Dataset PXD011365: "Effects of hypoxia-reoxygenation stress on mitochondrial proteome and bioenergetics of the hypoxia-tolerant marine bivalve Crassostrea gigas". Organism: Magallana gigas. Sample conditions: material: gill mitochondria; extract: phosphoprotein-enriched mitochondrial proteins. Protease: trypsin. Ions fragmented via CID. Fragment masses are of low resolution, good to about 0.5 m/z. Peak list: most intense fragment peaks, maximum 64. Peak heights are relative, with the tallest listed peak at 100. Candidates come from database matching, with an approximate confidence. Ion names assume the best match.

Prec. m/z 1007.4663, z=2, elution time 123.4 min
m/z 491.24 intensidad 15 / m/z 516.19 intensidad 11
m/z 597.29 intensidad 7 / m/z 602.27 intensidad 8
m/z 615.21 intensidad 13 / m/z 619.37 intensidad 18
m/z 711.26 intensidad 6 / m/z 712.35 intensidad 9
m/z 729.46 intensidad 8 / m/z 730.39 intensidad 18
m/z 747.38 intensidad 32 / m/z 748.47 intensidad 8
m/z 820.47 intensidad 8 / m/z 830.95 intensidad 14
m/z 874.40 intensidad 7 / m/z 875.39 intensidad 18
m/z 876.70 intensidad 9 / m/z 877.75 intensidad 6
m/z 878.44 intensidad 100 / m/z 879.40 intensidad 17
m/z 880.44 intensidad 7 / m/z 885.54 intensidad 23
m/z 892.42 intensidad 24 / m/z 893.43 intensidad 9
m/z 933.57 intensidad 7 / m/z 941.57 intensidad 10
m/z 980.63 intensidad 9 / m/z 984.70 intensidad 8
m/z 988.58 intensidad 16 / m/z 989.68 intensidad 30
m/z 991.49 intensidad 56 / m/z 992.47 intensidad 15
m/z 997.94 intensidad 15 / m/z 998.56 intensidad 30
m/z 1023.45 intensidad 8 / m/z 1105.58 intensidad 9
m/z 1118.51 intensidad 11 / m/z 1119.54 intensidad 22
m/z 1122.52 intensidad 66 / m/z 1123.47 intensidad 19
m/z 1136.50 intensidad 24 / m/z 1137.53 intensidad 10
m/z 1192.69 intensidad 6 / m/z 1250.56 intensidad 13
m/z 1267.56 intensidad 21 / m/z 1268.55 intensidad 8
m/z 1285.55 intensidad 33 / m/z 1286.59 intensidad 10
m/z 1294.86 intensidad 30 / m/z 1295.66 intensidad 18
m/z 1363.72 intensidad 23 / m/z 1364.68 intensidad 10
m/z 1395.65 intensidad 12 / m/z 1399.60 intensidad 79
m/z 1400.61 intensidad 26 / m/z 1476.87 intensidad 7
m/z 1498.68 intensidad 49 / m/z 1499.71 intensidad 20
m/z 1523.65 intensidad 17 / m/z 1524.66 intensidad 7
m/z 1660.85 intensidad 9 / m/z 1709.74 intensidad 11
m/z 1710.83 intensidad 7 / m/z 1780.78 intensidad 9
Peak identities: y5 491.24; y6 619.37; y7 747.38; y8 878.44; y9 991.49; y10 1122.52; y11 1285.55; y12 1399.60; y13 1498.68; y16^2 885.54; b5 516.19; b6 615.21; b8 892.42; b9 1023.45; b10 1136.50; b11 1267.56; b12 1395.65; b13 1523.65; b15 1709.74; b16 1780.78; y6-NH3 602.27; y7-NH3 730.39; y10-NH3 1105.58; b6-H2O 597.29; b7-H2O 711.26; b7-NH3 712.35; b8-H2O 874.40; b8-NH3 875.39; b10-H2O 1118.51; b10-NH3 1119.54; b11-NH3 1250.56; precursor-H2O^2 998.56; y7 M+1 748.47; y8 M+1 879.40; b8 M+1 893.43; y9 M+1 992.47; y10 M+1 1123.47; b10 M+1 1137.53; y11 M+1 1286.59; y12 M+1 1400.61; y13 M+1 1499.71; b13 M+1 1524.66; b15 M+1 1710.83
Possible identities: {"DETGIVNYMIMQQGEASK": "99%"}
Molecular formula: C84H136N22O31S2; Error: -0.1 ppm; Cleavages seen: 12 of 17; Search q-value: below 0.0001; Observed mass: 2012.918 Da